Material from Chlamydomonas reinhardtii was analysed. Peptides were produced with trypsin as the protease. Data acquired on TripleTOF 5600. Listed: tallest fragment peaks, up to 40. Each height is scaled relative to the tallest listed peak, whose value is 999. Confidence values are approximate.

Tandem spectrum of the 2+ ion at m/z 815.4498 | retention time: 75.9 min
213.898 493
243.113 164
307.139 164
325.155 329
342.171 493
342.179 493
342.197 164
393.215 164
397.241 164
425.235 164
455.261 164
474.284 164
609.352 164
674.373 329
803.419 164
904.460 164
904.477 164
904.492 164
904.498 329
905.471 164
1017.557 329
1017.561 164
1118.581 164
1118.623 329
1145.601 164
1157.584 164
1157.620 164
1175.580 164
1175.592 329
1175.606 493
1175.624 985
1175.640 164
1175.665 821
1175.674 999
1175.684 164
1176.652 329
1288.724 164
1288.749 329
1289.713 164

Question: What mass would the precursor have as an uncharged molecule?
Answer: Computed: 1628.885 Da. Method: (m/z − 1.00728) × 2.

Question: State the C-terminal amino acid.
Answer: Arginine, R.

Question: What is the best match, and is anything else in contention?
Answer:
1. VNQIGTITESIEAVR | 99%

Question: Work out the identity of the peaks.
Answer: 674.373 -> y6; 803.419 -> y7; 904.477 -> y8; 1017.557 -> y9; 1118.623 -> y10; 1175.624 -> y11; 1288.724 -> y12; 342.179 -> b3; 455.261 -> b4; 393.215 -> y7-H2O²⁺; 1157.620 -> y11-H2O; 325.155 -> b3-NH3

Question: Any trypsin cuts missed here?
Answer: It has none.

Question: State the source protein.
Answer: Enolase (ENO, P31683), residues 283 to 297 (other genes whose proteins hold it: 1).

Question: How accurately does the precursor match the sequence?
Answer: Theory gives m/z 815.4440; the error is then +7.2 ppm.